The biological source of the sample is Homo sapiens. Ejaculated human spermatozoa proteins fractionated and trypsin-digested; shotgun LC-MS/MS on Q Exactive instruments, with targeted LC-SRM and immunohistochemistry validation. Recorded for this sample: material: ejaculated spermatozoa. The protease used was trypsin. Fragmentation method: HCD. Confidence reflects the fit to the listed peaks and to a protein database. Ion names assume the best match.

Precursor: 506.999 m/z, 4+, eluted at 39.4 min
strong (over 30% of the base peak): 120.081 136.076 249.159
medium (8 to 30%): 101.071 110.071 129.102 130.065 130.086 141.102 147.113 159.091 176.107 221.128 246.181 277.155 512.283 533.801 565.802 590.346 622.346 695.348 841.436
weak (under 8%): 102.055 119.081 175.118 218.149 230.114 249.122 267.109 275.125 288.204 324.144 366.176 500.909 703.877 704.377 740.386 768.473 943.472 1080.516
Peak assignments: 120.081 is imm. F, 136.076 is imm. Y, 129.102 is y1-H2O+, 159.091 is imm. W, 221.128 is a2+, 110.071 is imm. H, 841.436 is y7+, 147.113 is y1+, 130.086 is y1-NH3+, 512.283 is y4+, 246.181 is y2+, 101.071 is imm. Q, 230.114 is internal TQ, 249.122 is b2+, 267.109 is internal HE, 366.176 is internal EVH, 740.386 is y6+, 102.055 is imm. E
ID: FTQYDKNTWTEVHEVK (0.90)
Molecular formula: C92H133N23O29 | Monoisotopic mass: 2023.9640 Da | Explained intensity: 57% | Cleavages seen: 6 of 15 | Protein match: L-amino-acid oxidase (IL4I1, Q96RQ9) | Order taken from the database: F1-T2, Q3-W9, E11-V12, H13-E14